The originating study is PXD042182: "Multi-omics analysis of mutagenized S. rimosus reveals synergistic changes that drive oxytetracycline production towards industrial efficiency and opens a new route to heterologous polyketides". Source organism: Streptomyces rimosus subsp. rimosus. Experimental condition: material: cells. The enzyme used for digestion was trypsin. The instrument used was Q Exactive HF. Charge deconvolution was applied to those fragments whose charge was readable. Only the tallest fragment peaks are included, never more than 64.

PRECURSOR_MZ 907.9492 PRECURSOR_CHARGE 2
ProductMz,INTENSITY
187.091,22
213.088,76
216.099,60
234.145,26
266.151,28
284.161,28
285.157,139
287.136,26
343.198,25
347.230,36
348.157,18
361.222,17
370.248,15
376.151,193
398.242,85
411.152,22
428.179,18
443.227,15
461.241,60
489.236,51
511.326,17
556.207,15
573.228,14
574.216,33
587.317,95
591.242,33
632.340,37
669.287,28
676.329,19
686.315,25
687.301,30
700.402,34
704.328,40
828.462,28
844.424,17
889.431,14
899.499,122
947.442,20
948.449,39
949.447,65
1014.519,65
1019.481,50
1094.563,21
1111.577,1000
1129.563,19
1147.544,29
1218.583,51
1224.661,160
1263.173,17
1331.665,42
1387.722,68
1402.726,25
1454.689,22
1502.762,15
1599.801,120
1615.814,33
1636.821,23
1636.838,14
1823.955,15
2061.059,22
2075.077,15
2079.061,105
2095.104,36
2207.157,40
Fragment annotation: y10 1111.577, internal-PDY 376.151, y11 1224.661, a3 285.157, y8 899.499, y14 1599.801, y5 587.317, internal-PD 213.088, y12 1387.722, y9 1014.519, b2 216.099, internal-PDYL 489.236, b6 704.328, y6 700.402, b5-NH3 574.216, b5 591.242, b6-NH3 687.301, y7 828.462, b6-H2O 686.315, b4-NH3 411.152, b13 1454.689, y10-NH3 1094.563, a6 676.329, b4 428.179, y3 361.222, y13 1502.762, b5-H2O 573.228
Proposed peptide: TNPDYLPDAQLPESVR (99%)
Modified residues: none
Elemental formula: C79H123N21O28
Precursor error: -0.4 ppm
Explained intensity: 68%
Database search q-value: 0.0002
Measured neutral mass: 1813.884 Da
Residues the ladder does not order: T1-N2, P12-E13, S14-R16